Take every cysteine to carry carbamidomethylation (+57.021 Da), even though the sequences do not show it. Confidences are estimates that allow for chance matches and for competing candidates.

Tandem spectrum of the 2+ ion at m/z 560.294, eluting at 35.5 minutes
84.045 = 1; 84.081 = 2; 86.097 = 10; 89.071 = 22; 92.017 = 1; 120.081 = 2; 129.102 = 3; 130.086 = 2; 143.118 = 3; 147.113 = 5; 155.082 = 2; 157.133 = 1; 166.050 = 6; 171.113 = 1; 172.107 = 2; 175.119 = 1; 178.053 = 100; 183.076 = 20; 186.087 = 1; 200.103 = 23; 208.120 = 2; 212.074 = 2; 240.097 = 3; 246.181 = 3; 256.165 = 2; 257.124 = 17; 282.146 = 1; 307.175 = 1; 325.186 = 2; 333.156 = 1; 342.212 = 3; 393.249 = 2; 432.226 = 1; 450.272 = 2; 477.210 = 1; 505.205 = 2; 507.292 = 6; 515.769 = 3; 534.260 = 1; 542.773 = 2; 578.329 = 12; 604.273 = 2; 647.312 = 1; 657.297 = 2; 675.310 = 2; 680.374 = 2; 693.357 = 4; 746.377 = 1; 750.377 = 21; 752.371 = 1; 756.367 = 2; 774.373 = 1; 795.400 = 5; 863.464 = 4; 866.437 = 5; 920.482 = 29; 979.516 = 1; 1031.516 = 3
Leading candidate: AQGLGDAGGFVK
Confidence: 99%
Molecular formula: C49H78N14O16 | Bond coverage: 10 of 11 | Source protein: Dihydrolipoyl dehydrogenase (RAM_35575, A0A9R0P3G0) | Taxon: Amycolatopsis mediterranei | Observed mass: 1118.573 Da | Order not fixed by the main ion series: A1-Q2
Identified fragments:
* 84.05 = imm(Q-NH3)
* 84.08 = imm(K-NH3)
* 86.10 = imm(L/I)
* 120.08 = imm(F)
* 129.10 = y1-H2O
* 130.09 = y1-NH3
* 143.12 = internal GL-CO
* 147.11 = y1
* 171.11 = internal GL
* 172.11 = a2
* 183.08 = b2-NH3
* 186.09 = internal QG
* 200.10 = b2
* 240.10 = b3-NH3
* 246.18 = y2
* 257.12 = b3
* 333.16 = internal AGGF
* 393.25 = y3
* 450.27 = y4
* 507.29 = y5
* 515.77 = y11-H2O++
* 578.33 = y6
* 693.36 = y7
* 750.38 = y8
* 863.46 = y9
* 920.48 = y10
* 1031.52 = y11-NH3

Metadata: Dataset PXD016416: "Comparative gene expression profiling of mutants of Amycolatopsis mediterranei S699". Sample: Amycolatopsis mediterranei S699. Conditions of this sample: material: cells. Proteolytic enzyme: trypsin. The mass spectrometer used for acquisition was Q Exactive.